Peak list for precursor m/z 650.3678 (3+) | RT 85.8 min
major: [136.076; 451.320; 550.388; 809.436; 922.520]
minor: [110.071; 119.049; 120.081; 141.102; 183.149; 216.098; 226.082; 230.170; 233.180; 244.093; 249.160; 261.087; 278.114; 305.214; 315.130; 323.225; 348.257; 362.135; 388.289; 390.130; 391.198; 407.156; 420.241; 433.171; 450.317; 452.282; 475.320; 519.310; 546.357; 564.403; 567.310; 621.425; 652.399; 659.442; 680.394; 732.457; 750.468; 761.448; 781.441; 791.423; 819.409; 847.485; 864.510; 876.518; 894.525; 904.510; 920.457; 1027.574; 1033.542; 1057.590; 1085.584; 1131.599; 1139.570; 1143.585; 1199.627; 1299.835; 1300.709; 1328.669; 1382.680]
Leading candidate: [+304.2071]-FDLELYNEAVK[+304.2071] - confident, 99%
Modified residues: a TMTpro tag on the N-terminus and a TMTpro tag on K11
Chemical formula: C78[13C]14H143N15[15N]4O26
Share of listed intensity explained: 87%
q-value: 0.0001
What each peak is:
451.320: y1
550.388: y2
621.425: y3
750.468: y4
864.510: y5
1027.574: y6
452.282: b1
567.310: b2
680.394: b3
809.436: b4
922.520: b5
1085.584: b6
1199.627: b7
1328.669: b8
732.457: y4-H2O
847.485: y5-NH3
791.423: b4-H2O
904.510: b5-H2O
1382.680: b9-NH3
652.399: a3
781.441: a4
894.525: a5
1057.590: a6
216.098: internal NE-CO
226.082: internal NE-H2O
244.093: internal NE
278.114: internal YN
315.130: internal NEA
391.198: internal LYN
407.156: internal YNE
120.081: F immonium
136.076: Y immonium
305.214: tag ion

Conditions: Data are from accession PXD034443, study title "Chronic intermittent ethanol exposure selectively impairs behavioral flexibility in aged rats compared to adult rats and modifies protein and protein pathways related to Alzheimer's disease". The biological source of the sample is Rattus norvegicus. Recorded for this sample: material: hippocampus; time: aged (70 weeks old at start); tmt mix: ethanol gavage and water gavage rats; fraction: 3. The digest was prepared with trypsin. For these measurements the instrument was Q Exactive HF.